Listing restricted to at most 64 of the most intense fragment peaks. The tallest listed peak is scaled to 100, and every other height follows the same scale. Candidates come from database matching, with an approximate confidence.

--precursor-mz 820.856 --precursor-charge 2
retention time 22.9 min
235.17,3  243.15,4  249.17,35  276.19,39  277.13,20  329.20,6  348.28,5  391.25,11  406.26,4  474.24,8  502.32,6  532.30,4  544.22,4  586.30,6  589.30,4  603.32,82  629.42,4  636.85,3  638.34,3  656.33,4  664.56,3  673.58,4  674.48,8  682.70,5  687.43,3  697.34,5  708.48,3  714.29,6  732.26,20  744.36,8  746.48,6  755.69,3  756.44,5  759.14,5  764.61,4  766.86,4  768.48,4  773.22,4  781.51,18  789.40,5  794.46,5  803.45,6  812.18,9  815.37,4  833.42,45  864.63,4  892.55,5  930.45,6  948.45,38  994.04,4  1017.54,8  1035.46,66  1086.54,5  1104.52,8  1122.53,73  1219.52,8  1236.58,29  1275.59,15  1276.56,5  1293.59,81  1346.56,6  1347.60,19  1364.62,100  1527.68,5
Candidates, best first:
- LYAGNSSDTEPDDTR (near certain)
Mods: none
Molecular formula: C66H101N19O30
Bond coverage: 12 of 14
Stretches of unproven order: P11-D12, T14-R15
Assigned peaks: a2 at 249.17, y2 at 276.19, b3 at 348.28, y3 at 391.25, b5-17 at 502.32, y5-17 at 586.30, b6-17 at 589.30, y5 at 603.32, y6-18 at 714.29, y6 at 732.26, y14^2 at 764.61, precursor-18^2 at 812.18, y7-18 at 815.37, y7 at 833.42, b9-17 at 892.55, y8-18 at 930.45, y8 at 948.45, y9-18 at 1017.54, y9 at 1035.46, y10-18 at 1104.52, y10 at 1122.53, y11-17 at 1219.52, y11 at 1236.58, y12-18 at 1275.59, y12 at 1293.59, y13-18 at 1346.56, b13-18 or y13-17 at 1347.60, y13 at 1364.62, y14 at 1527.68

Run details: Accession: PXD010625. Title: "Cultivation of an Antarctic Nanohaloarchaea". Sample details: run type: fraction series; organism: Candidatus Nanohaloarchaeum antarcticus with Halorubrum lacusprofundi (enrichment co-culture); material: cells (whole cell protein extract); extract: SDS-PAGE gel slice, in-gel trypsin digest; fraction: gel slice 52-95 kDa. The protease here was trypsin. Instrument for these spectra: Orbitrap Fusion Lumos. MS2 resolution: low (0.5 m/z tolerance).